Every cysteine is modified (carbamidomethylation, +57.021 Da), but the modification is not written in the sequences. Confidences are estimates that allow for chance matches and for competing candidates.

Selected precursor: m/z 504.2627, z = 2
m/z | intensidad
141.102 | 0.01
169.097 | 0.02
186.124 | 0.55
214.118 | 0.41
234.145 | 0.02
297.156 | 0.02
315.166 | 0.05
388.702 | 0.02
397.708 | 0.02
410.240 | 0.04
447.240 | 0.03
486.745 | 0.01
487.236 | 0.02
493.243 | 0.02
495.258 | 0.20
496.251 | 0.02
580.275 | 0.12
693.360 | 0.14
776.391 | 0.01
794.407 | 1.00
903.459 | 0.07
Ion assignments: 794.407 [y7], 186.124 [a2], 214.118 [b2], 495.258 [precursor-H2O^2], 693.360 [y6], 580.275 [y5], 315.166 [b3], 410.240 [b4-H2O], 447.240 [y8^2], 297.156 [b3-H2O], 234.145 [y2], 493.243 [y4], 388.702 [y7-H2O^2], 397.708 [y7^2], 776.391 [y7-H2O]
Peptide call: NVTLSCVSK, 99%
Molecular formula: C41H74N12O15S
Precursor mass error: -0.9 ppm
Intensity explained: 94%

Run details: Conditions of this sample: run type: standard. Which fragmentation method? HCD. Origin: chemical peptide synthesis.